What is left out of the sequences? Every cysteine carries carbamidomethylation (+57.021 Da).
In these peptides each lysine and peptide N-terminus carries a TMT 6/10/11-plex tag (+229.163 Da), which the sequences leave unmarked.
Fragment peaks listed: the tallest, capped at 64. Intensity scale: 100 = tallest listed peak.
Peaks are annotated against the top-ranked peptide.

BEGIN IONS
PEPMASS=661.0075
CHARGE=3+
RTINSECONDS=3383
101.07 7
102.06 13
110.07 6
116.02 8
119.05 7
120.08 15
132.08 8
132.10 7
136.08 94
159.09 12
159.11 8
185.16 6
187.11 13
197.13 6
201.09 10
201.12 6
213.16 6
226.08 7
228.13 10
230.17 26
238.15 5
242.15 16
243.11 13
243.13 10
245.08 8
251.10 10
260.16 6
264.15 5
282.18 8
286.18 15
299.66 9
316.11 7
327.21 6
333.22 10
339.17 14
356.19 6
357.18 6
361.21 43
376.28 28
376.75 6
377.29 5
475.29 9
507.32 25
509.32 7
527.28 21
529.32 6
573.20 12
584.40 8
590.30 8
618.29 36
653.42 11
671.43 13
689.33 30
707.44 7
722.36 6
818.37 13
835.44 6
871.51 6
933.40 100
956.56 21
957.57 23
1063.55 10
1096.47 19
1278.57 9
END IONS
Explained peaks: 101.07 imm. Q; 102.06 imm. E; 132.10 y1; 136.08 imm. Y; 159.11 int. SV-28; 185.16 int. VL-28; 187.11 int. SV; 201.09 int. AE; 201.12 int. LS; 213.16 int. VL; 228.13 int. LN; 230.17 whole tag; 242.15 y2-18; 243.11 int. NQ; 243.13 y2-17; 245.08 int. ED; 260.16 y2; 286.18 int. SVV; 316.11 int. AED; 333.22 a1; 356.19 y3-18; 357.18 y3-17; 361.21 b1; 573.20 int. PCAED; 590.30 a3; 618.29 b3; 689.33 b4; 818.37 b5; 933.40 b6; 1096.47 b7; 1278.57 b9-18
Putative peptide: MPCAEDYLSVVLNQL 99%
Elemental formula: C84[13C]4H142N19[15N]O27S2; Mass error: +5.4 ppm; Matched intensity: 62%; Cleavages seen: 8 of 14; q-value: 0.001; Protein's organism: Homo sapiens; Termini: one end was not made by the enzyme; Residues whose order the peaks leave open: P2-C3, L8-N13

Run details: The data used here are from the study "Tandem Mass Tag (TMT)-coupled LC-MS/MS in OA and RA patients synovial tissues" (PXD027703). Biological source: Homo sapiens. Sample conditions: run type: fraction series; material: synovial tissue; mixed groups: rheumatoid arthritis pools and osteoarthritis pools; extract: high pH reversed-phase peptide fraction. Protein digestion was performed with trypsin. Instrument: Q Exactive (fragmentation by HCD).